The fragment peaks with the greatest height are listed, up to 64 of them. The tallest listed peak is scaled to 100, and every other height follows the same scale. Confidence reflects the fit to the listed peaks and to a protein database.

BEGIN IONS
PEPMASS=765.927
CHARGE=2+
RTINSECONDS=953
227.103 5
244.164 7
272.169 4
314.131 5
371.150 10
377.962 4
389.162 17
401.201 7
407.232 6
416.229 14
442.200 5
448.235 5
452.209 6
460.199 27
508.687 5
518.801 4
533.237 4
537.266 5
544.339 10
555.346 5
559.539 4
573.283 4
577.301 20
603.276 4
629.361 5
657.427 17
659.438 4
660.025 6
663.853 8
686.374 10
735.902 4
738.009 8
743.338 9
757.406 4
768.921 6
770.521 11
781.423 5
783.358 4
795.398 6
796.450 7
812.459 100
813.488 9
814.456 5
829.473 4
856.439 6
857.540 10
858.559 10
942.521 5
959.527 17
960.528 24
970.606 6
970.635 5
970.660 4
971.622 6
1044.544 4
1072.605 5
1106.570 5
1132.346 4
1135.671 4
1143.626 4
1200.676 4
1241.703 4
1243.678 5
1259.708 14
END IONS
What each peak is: 544.339 [y6], 657.427 [y7], 770.521 [y8], 857.540 [y9], 970.635 [y10], 1259.708 [y12], 401.201 [b3], 1044.544 [b9], 1241.703 [y12-H2O], 743.338 [b6-H2O], 856.439 [b7-H2O], 244.164 [a2], 757.406 [precursor-NH3²⁺]
Best candidate: [+57.0215]-TIEC[+57.0215]ISLIGLAVGK
Match confidence: 70%
Neutral mass: 1529.839 Da

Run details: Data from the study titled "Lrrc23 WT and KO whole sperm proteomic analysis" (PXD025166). Organism of origin: Mus musculus. Sample details: material: sperm; genotype: wild type; extract: urea lysate, trypsin digest. Cleaved with trypsin. MS used: timsTOF Pro.